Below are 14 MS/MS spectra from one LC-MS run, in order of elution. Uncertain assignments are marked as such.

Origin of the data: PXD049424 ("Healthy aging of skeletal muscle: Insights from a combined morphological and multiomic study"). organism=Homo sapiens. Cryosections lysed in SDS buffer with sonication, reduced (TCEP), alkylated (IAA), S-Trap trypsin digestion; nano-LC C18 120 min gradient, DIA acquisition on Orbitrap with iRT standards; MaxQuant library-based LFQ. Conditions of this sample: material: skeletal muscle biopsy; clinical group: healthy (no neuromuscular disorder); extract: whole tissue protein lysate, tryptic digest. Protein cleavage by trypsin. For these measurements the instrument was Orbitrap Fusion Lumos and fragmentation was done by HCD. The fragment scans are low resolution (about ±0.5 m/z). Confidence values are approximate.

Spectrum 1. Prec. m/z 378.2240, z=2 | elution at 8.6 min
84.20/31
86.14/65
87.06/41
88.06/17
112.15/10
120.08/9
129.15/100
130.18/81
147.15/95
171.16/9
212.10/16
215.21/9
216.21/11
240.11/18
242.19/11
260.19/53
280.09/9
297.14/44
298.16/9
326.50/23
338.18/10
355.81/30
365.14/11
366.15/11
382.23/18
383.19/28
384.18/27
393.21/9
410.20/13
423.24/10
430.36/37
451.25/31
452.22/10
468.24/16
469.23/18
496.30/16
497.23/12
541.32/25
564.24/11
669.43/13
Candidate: NT(-18.01)QGILK
Posterior probability: 85%
Modifications: dehydration on T2 | Formula: C33H58N10O10 | Calculated mass: 754.4337 Da | Backbone bonds with an ion: 4 of 6
Assignments:
84.20/31 (?)
86.14/65 (Imm-L/I)
87.06/41 (?)
88.06/17 (?)
112.15/10 (?)
120.08/9 (?)
129.15/100 (y1-18)
130.18/81 (?)
147.15/95 (y1)
171.16/9 (?)
212.10/16 (?)
215.21/9 (?)
216.21/11 (?)
240.11/18 (?)
242.19/11 (y2-18)
260.19/53 (y2)
280.09/9 (?)
297.14/44 (?)
298.16/9 (?)
326.50/23 (?)
338.18/10 (?)
355.81/30 (?)
365.14/11 (b4-18)
366.15/11 (b4-17)
382.23/18 (?)
383.19/28 (b4)
384.18/27 (?)
393.21/9 (?)
410.20/13 (?)
423.24/10 (?)
430.36/37 (y4)
451.25/31 (?)
452.22/10 (?)
468.24/16 (a5)
469.23/18 (?)
496.30/16 (b5)
497.23/12 (?)
541.32/25 (?)
564.24/11 (?)
669.43/13 (?)

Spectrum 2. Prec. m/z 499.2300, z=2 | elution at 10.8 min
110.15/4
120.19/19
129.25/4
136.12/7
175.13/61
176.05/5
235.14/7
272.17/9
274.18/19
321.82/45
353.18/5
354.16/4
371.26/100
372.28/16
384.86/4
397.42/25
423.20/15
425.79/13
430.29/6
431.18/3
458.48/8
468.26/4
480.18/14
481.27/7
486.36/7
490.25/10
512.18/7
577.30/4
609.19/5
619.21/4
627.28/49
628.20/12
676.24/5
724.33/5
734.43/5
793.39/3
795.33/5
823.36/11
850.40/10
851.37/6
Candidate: FGC(+47.98)RDPVR
Posterior probability: 85%
Modifications: trioxidation on C3 | Formula: C40H64N14O14S | Calculated mass: 996.4447 Da | Backbone bonds with an ion: 7 of 7
Assignments:
110.15/4 (?)
120.19/19 (?)
129.25/4 (?)
136.12/7 (?)
175.13/61 (y1)
176.05/5 (?)
235.14/7 (?)
272.17/9 (?)
274.18/19 (y2)
321.82/45 (y5^2)
353.18/5 (y3-18)
354.16/4 (?)
371.26/100 (y3)
372.28/16 (y3 M+1)
384.86/4 (?)
397.42/25 (y6^2)
423.20/15 (?)
425.79/13 (y7^2)
430.29/6 (?)
431.18/3 (?)
458.48/8 (?)
468.26/4 (y4-18)
480.18/14 (?)
481.27/7 (?)
486.36/7 (y4)
490.25/10 (precursor-18^2)
512.18/7 (b4)
577.30/4 (?)
609.19/5 (b5-18)
619.21/4 (?)
627.28/49 (b5)
628.20/12 (b5 M+1)
676.24/5 (?)
724.33/5 (b6)
734.43/5 (?)
793.39/3 (y6)
795.33/5 (a7)
823.36/11 (b7)
850.40/10 (y7)
851.37/6 (y7 M+1)

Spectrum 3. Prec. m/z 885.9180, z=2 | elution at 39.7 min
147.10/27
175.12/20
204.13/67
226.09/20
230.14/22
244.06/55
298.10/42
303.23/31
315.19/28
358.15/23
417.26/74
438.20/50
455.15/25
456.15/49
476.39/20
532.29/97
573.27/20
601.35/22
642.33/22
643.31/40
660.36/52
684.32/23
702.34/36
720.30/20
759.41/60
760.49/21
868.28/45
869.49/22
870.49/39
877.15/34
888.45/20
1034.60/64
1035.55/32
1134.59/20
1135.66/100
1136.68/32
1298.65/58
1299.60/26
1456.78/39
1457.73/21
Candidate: QDAGTYTFQVQN(+0.98)NVGK
Posterior probability: 95%
Modifications: deamidation on N12 | Formula: C76H115N21O28 | Calculated mass: 1769.8220 Da | Backbone bonds with an ion: 12 of 15
Assignments:
147.10/27 (y1)
175.12/20 (?)
204.13/67 (y2)
226.09/20 (b2-18)
230.14/22 (?)
244.06/55 (b2)
298.10/42 (b3-17)
303.23/31 (y3)
315.19/28 (b3)
358.15/23 (?)
417.26/74 (y4)
438.20/50 (?)
455.15/25 (b5-18)
456.15/49 (b5-17)
476.39/20 (?)
532.29/97 (y5)
573.27/20 (?)
601.35/22 (?)
642.33/22 (y6-18)
643.31/40 (y6-17)
660.36/52 (y6)
684.32/23 (?)
702.34/36 (?)
720.30/20 (b7-17)
759.41/60 (y7)
760.49/21 (y7 M+1)
868.28/45 (?)
869.49/22 (?)
870.49/39 (y8-17)
877.15/34 (precursor-18^2)
888.45/20 (?)
1034.60/64 (y9)
1035.55/32 (y9 M+1)
1134.59/20 (?)
1135.66/100 (y10)
1136.68/32 (y10 M+1)
1298.65/58 (y11)
1299.60/26 (y11 M+1)
1456.78/39 (y13)
1457.73/21 (y13 M+1)

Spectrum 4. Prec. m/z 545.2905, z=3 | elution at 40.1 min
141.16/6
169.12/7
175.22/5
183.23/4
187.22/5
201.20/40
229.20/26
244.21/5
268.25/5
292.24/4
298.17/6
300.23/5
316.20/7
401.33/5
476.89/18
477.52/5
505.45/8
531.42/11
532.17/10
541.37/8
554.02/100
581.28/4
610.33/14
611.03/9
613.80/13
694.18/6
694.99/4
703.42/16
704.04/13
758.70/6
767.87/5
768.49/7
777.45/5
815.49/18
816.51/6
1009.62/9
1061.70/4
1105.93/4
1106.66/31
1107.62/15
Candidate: VEADIPGHGQ(+0.98)EVLIR
Posterior probability: 95%
Modifications: deamidation on Q10 | Formula: C71H116N20O24 | Calculated mass: 1632.8471 Da | Backbone bonds with an ion: 10 of 14
Assignments:
141.16/6 (?)
169.12/7 (?)
175.22/5 (y1)
183.23/4 (?)
187.22/5 (?)
201.20/40 (a2)
229.20/26 (b2)
244.21/5 (?)
268.25/5 (?)
292.24/4 (?)
298.17/6 (?)
300.23/5 (b3)
316.20/7 (?)
401.33/5 (y3)
476.89/18 (y8^2)
477.52/5 (?)
505.45/8 (y9^2)
531.42/11 (?)
532.17/10 (?)
541.37/8 (?)
554.02/100 (y10^2)
581.28/4 (?)
610.33/14 (y11^2)
611.03/9 (?)
613.80/13 (?)
694.18/6 (?)
694.99/4 (?)
703.42/16 (y13^2)
704.04/13 (?)
758.70/6 (?)
767.87/5 (y14^2)
768.49/7 (?)
777.45/5 (?)
815.49/18 (y7)
816.51/6 (y7 M+1)
1009.62/9 (y9)
1061.70/4 (?)
1105.93/4 (?)
1106.66/31 (y10)
1107.62/15 (y10 M+1)

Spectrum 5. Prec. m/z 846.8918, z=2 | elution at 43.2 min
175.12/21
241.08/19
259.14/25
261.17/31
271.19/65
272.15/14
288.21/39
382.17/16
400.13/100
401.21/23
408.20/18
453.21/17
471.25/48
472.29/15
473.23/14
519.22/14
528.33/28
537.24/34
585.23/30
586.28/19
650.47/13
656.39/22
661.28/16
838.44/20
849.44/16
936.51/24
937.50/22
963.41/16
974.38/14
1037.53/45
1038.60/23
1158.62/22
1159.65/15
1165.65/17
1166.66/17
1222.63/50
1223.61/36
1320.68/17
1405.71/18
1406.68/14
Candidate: (+27.99)-LEEAGGATSAQIEM(+15.99)NK
Posterior probability: 85%
Modifications: formylation on the N-terminus and oxidation on M14 | Formula: C68H113N19O29S | Calculated mass: 1691.7672 Da | Backbone bonds with an ion: 12 of 15
Assignments:
175.12/21 (?)
241.08/19 (?)
259.14/25 (?)
261.17/31 (y2)
271.19/65 (b2)
272.15/14 (?)
288.21/39 (?)
382.17/16 (b3-18)
400.13/100 (b3)
401.21/23 (b3 M+1)
408.20/18 (y3)
453.21/17 (b4-18)
471.25/48 (b4)
472.29/15 (b4 M+1)
473.23/14 (?)
519.22/14 (y4-18 or y9^2)
528.33/28 (b5)
537.24/34 (y4)
585.23/30 (b6)
586.28/19 (?)
650.47/13 (y5)
656.39/22 (b7)
661.28/16 (?)
838.44/20 (?)
849.44/16 (y7)
936.51/24 (y8)
937.50/22 (?)
963.41/16 (?)
974.38/14 (?)
1037.53/45 (y9)
1038.60/23 (y9 M+1)
1158.62/22 (?)
1159.65/15 (?)
1165.65/17 (y11)
1166.66/17 (?)
1222.63/50 (y12)
1223.61/36 (y12 M+1)
1320.68/17 (?)
1405.71/18 (y14-17)
1406.68/14 (y14-17 M+1)

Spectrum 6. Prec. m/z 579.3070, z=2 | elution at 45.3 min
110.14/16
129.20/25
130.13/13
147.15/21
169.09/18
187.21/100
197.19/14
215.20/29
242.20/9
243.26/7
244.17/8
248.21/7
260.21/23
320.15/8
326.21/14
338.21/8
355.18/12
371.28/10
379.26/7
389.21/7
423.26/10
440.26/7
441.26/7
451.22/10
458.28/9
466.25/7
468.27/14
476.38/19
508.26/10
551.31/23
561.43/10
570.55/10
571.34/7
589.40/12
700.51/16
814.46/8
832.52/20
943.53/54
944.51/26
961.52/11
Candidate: TLE(-18.01)DQLSELK
Posterior probability: 30%
Next best: TLE(-18.01)DQLSEIK, 30%; T(-18.01)LEDQLSELK, 15%; TLED(-18.01)QLSELK, 10%
Assignments (top candidate):
110.14/16 (?)
129.20/25 (y1-18)
130.13/13 (?)
147.15/21 (y1)
169.09/18 (?)
187.21/100 (a2)
197.19/14 (b2-18)
215.20/29 (b2)
242.20/9 (y2-18)
243.26/7 (?)
244.17/8 (?)
248.21/7 (?)
260.21/23 (y2)
320.15/8 (?)
326.21/14 (b3)
338.21/8 (?)
355.18/12 (?)
371.28/10 (y3-18)
379.26/7 (?)
389.21/7 (y3)
423.26/10 (b4-18)
440.26/7 (?)
441.26/7 (b4)
451.22/10 (?)
458.28/9 (y4-18)
466.25/7 (?)
468.27/14 (?)
476.38/19 (y4)
508.26/10 (?)
551.31/23 (b5-18)
561.43/10 (?)
570.55/10 (precursor-18^2)
571.34/7 (?)
589.40/12 (y5)
700.51/16 (y6-17)
814.46/8 (y7-18)
832.52/20 (y7)
943.53/54 (y8)
944.51/26 (y8 M+1)
961.52/11 (?)

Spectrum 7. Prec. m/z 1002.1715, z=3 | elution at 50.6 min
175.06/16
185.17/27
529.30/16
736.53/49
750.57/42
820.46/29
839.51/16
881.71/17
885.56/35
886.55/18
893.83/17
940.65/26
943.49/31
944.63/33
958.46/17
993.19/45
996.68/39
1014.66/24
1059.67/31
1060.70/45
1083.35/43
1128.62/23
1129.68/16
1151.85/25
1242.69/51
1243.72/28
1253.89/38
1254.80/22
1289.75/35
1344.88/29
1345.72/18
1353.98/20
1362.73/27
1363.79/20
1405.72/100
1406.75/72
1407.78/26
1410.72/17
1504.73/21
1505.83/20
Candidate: LAIEAGFHHIDSAHVYN(+0.98)NEEQVGLAIR
Posterior probability: 45%
Next best: LAIEAGFHHIDSAHVYNN(+0.98)EEQVGLAIR, 35%
Assignments (top candidate):
175.06/16 (y1)
185.17/27 (b2)
529.30/16 (y5)
736.53/49 (?)
750.57/42 (b14^2)
820.46/29 (?)
839.51/16 (b8)
881.71/17 (b16^2)
885.56/35 (y8)
886.55/18 (y8 M+1)
893.83/17 (?)
940.65/26 (?)
943.49/31 (?)
944.63/33 (b26^3)
958.46/17 (y17^2 or b9-18)
993.19/45 (?)
996.68/39 (?)
1014.66/24 (y9)
1059.67/31 (?)
1060.70/45 (b19^2)
1083.35/43 (y19^2)
1128.62/23 (y10)
1129.68/16 (y10 M+1)
1151.85/25 (?)
1242.69/51 (?)
1243.72/28 (y11)
1253.89/38 (y22^2)
1254.80/22 (?)
1289.75/35 (y23^2)
1344.88/29 (?)
1345.72/18 (?)
1353.98/20 (y24^2)
1362.73/27 (b13)
1363.79/20 (b13 M+1)
1405.72/100 (?)
1406.75/72 (y12)
1407.78/26 (y12 M+1)
1410.72/17 (y25^2)
1504.73/21 (?)
1505.83/20 (?)

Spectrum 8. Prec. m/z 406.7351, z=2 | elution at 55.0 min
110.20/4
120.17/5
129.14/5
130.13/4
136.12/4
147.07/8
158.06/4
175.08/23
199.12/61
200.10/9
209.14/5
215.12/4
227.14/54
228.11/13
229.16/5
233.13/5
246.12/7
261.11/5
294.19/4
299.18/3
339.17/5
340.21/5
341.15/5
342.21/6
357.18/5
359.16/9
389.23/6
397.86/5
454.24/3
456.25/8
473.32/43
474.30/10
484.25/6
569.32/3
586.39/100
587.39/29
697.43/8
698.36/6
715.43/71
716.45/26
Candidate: PEINLAR
Posterior probability: 99%
Modifications: none | Formula: C35H61N11O11 | Calculated mass: 811.4552 Da | Backbone bonds with an ion: 6 of 6
Assignments:
110.20/4 (?)
120.17/5 (?)
129.14/5 (?)
130.13/4 (?)
136.12/4 (?)
147.07/8 (?)
158.06/4 (y1-17)
175.08/23 (y1)
199.12/61 (a2)
200.10/9 (?)
209.14/5 (b2-18)
215.12/4 (?)
227.14/54 (b2)
228.11/13 (?)
229.16/5 (?)
233.13/5 (?)
246.12/7 (y2)
261.11/5 (?)
294.19/4 (?)
299.18/3 (?)
339.17/5 (?)
340.21/5 (b3)
341.15/5 (?)
342.21/6 (y3-17)
357.18/5 (?)
359.16/9 (y3)
389.23/6 (?)
397.86/5 (precursor-18^2)
454.24/3 (b4)
456.25/8 (y4-17)
473.32/43 (y4)
474.30/10 (y4 M+1)
484.25/6 (?)
569.32/3 (y5-17)
586.39/100 (y5)
587.39/29 (y5 M+1)
697.43/8 (y6-18)
698.36/6 (?)
715.43/71 (y6)
716.45/26 (y6 M+1)

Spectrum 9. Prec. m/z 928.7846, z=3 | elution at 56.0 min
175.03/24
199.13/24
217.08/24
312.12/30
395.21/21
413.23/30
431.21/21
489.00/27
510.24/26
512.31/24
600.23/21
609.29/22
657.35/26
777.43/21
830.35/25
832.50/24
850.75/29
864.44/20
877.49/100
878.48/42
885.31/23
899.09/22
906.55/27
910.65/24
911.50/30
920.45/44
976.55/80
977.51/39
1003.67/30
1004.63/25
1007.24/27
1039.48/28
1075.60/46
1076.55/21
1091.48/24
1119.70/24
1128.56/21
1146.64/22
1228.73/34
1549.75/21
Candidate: ESITVGWHEPVSN(+0.98)GGSAVVGYHLEMK
Posterior probability: 70%
Next best: ESITVGWHEPVSNGGSAVVGYHLEMK as its M+1 isotope, 5%
Assignments (top candidate):
175.03/24 (?)
199.13/24 (b2-18)
217.08/24 (b2)
312.12/30 (b3-18)
395.21/21 (?)
413.23/30 (b4-18)
431.21/21 (b4)
489.00/27 (y8^2)
510.24/26 (?)
512.31/24 (b5-18)
600.23/21 (?)
609.29/22 (?)
657.35/26 (y5)
777.43/21 (?)
830.35/25 (?)
832.50/24 (?)
850.75/29 (?)
864.44/20 (y17-18^2)
877.49/100 (y7)
878.48/42 (y7 M+1)
885.31/23 (?)
899.09/22 (?)
906.55/27 (?)
910.65/24 (?)
911.50/30 (?)
920.45/44 (?)
976.55/80 (y8)
977.51/39 (y8 M+1)
1003.67/30 (?)
1004.63/25 (?)
1007.24/27 (?)
1039.48/28 (b9)
1075.60/46 (y9)
1076.55/21 (y9 M+1)
1091.48/24 (?)
1119.70/24 (?)
1128.56/21 (?)
1146.64/22 (y10)
1228.73/34 (?)
1549.75/21 (y15)

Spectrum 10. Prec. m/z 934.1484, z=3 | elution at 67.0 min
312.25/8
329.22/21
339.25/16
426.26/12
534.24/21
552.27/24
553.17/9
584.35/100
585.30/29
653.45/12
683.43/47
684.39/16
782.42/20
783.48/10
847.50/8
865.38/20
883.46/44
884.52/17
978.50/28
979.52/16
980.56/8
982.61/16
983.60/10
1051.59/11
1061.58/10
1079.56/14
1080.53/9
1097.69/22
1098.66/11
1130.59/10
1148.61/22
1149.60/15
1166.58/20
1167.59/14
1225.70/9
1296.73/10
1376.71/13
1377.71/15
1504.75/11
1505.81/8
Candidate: (+27.99)-HGLSEPSEITSPIQAQDVTVVPSAPGR
Posterior probability: 75%
Assignments:
312.25/8 (y3-17)
329.22/21 (y3)
339.25/16 (?)
426.26/12 (?)
534.24/21 (b5-18)
552.27/24 (b5)
553.17/9 (b5 M+1)
584.35/100 (y6)
585.30/29 (y6 M+1)
653.45/12 (?)
683.43/47 (y7)
684.39/16 (y7 M+1)
782.42/20 (y8)
783.48/10 (y8 M+1)
847.50/8 (?)
865.38/20 (b8)
883.46/44 (y9)
884.52/17 (y9 M+1)
978.50/28 (b9)
979.52/16 (b9 M+1)
980.56/8 (?)
982.61/16 (y10)
983.60/10 (y10 M+1)
1051.59/11 (?)
1061.58/10 (b10-18)
1079.56/14 (b10)
1080.53/9 (b10 M+1)
1097.69/22 (y11)
1098.66/11 (y11 M+1)
1130.59/10 (?)
1148.61/22 (b22-18^2 or b11-18)
1149.60/15 (?)
1166.58/20 (b11)
1167.59/14 (b11 M+1)
1225.70/9 (y12)
1296.73/10 (y13)
1376.71/13 (b13)
1377.71/15 (?)
1504.75/11 (b14)
1505.81/8 (b14 M+1)

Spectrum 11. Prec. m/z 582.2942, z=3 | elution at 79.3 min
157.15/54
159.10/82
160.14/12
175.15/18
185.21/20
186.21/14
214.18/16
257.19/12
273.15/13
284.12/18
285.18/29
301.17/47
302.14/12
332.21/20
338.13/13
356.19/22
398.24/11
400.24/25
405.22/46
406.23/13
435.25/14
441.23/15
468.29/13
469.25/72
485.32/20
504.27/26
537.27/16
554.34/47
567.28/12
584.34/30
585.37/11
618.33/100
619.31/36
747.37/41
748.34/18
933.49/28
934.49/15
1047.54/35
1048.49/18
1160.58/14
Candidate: AIWNVIN(+0.98)WENVTER
Posterior probability: 50%
Next best: AIWNVINWEN(+0.98)VTER, 30%; AIWNVINWENVTER as its M+1 isotope, 10%; AIWN(+0.98)VINWENVTER, 5%
Assignments (top candidate):
157.15/54 (a2 or y1-18)
159.10/82 (Imm-W)
160.14/12 (?)
175.15/18 (y1)
185.21/20 (b2)
186.21/14 (?)
214.18/16 (?)
257.19/12 (?)
273.15/13 (?)
284.12/18 (?)
285.18/29 (?)
301.17/47 (?)
302.14/12 (?)
332.21/20 (?)
338.13/13 (?)
356.19/22 (?)
398.24/11 (?)
400.24/25 (?)
405.22/46 (y3)
406.23/13 (y3 M+1)
435.25/14 (?)
441.23/15 (?)
468.29/13 (b4-17)
469.25/72 (?)
485.32/20 (b4)
504.27/26 (y4)
537.27/16 (?)
554.34/47 (?)
567.28/12 (b5-17)
584.34/30 (b5)
585.37/11 (b5 M+1)
618.33/100 (y5)
619.31/36 (y5 M+1)
747.37/41 (y6)
748.34/18 (y6 M+1)
933.49/28 (y7)
934.49/15 (y7 M+1)
1047.54/35 (?)
1048.49/18 (?)
1160.58/14 (?)

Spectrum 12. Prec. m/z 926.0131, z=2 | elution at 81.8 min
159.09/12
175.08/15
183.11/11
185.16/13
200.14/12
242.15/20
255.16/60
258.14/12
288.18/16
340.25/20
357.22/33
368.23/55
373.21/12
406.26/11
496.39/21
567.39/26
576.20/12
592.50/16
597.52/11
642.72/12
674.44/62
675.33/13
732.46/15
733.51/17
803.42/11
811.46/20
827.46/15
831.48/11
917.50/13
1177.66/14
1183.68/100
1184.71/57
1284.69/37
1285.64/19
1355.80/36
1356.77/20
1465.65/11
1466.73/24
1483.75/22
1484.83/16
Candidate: (+27.99)-LLLQATPQFHPGYPLK
Posterior probability: 90%
Modifications: formylation on the N-terminus | Formula: C89H135N21O22 | Calculated mass: 1850.0091 Da | Backbone bonds with an ion: 8 of 15
Assignments:
159.09/12 (?)
175.08/15 (?)
183.11/11 (?)
185.16/13 (?)
200.14/12 (?)
242.15/20 (y2-18)
255.16/60 (b2)
258.14/12 (?)
288.18/16 (?)
340.25/20 (a3 or y3-17)
357.22/33 (y3)
368.23/55 (b3)
373.21/12 (?)
406.26/11 (?)
496.39/21 (b4)
567.39/26 (b5)
576.20/12 (?)
592.50/16 (y10^2)
597.52/11 (?)
642.72/12 (y11^2)
674.44/62 (y6)
675.33/13 (y6 M+1)
732.46/15 (?)
733.51/17 (y13-18^2)
803.42/11 (?)
811.46/20 (y7)
827.46/15 (?)
831.48/11 (?)
917.50/13 (?)
1177.66/14 (b10)
1183.68/100 (y10)
1184.71/57 (y10 M+1)
1284.69/37 (y11)
1285.64/19 (y11 M+1)
1355.80/36 (y12)
1356.77/20 (y12 M+1)
1465.65/11 (?)
1466.73/24 (y13-17)
1483.75/22 (y13)
1484.83/16 (y13 M+1)

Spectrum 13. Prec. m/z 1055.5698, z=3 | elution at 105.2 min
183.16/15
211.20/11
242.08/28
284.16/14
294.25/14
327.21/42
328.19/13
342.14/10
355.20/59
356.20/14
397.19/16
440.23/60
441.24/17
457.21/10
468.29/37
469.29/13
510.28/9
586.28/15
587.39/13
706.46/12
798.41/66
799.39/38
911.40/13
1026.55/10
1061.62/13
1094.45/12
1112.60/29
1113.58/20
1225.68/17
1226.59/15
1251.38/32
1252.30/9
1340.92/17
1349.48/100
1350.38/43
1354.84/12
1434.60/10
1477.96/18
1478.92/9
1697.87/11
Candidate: LPSGLPVSLLTLYLDNNKISN(+0.98)IPDEYFK
Posterior probability: 80%
Next best: LPSGLPVSLLTLYLDN(+0.98)NKISNIPDEYFK, 10%; LPSGLPVSLLTLYLDNN(+0.98)KISNIPDEYFK, 5%
Assignments (top candidate):
183.16/15 (a2)
211.20/11 (b2)
242.08/28 (?)
284.16/14 (?)
294.25/14 (y2)
327.21/42 (a4)
328.19/13 (?)
342.14/10 (?)
355.20/59 (b4)
356.20/14 (b4 M+1)
397.19/16 (?)
440.23/60 (y3-17 or a5)
441.24/17 (?)
457.21/10 (y3)
468.29/37 (b5)
469.29/13 (b5 M+1)
510.28/9 (?)
586.28/15 (y4)
587.39/13 (?)
706.46/12 (?)
798.41/66 (y6)
799.39/38 (y6 M+1)
911.40/13 (y7)
1026.55/10 (y8 or b19^2)
1061.62/13 (?)
1094.45/12 (y18^2)
1112.60/29 (?)
1113.58/20 (?)
1225.68/17 (?)
1226.59/15 (y10)
1251.38/32 (y21^2)
1252.30/9 (?)
1340.92/17 (?)
1349.48/100 (y23^2)
1350.38/43 (?)
1354.84/12 (b13 or b25^2)
1434.60/10 (y25^2)
1477.96/18 (y26^2)
1478.92/9 (?)
1697.87/11 (y14)

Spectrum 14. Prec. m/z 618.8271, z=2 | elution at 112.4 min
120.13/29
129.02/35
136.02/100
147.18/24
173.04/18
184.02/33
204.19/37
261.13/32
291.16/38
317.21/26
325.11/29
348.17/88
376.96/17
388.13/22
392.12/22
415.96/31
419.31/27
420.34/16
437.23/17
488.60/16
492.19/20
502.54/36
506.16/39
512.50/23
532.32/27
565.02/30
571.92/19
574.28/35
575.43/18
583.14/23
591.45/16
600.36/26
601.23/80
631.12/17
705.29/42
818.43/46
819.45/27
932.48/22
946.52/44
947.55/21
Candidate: (+27.99)-VYGALMWALGK
Posterior probability: 85%
Modifications: formylation on the N-terminus | Formula: C59H89N13O14S | Calculated mass: 1235.6373 Da | Backbone bonds with an ion: 9 of 10
Assignments:
120.13/29 (?)
129.02/35 (y1-18)
136.02/100 (Imm-Y)
147.18/24 (y1)
173.04/18 (?)
184.02/33 (?)
204.19/37 (y2)
261.13/32 (?)
291.16/38 (b2)
317.21/26 (y3)
325.11/29 (?)
348.17/88 (b3)
376.96/17 (?)
388.13/22 (y4)
392.12/22 (?)
415.96/31 (?)
419.31/27 (b4)
420.34/16 (?)
437.23/17 (?)
488.60/16 (?)
492.19/20 (?)
502.54/36 (?)
506.16/39 (?)
512.50/23 (?)
532.32/27 (b5)
565.02/30 (?)
571.92/19 (?)
574.28/35 (y5)
575.43/18 (?)
583.14/23 (?)
591.45/16 (?)
600.36/26 (?)
601.23/80 (?)
631.12/17 (?)
705.29/42 (y6)
818.43/46 (y7)
819.45/27 (y7 M+1)
932.48/22 (?)
946.52/44 (y9)
947.55/21 (y9 M+1)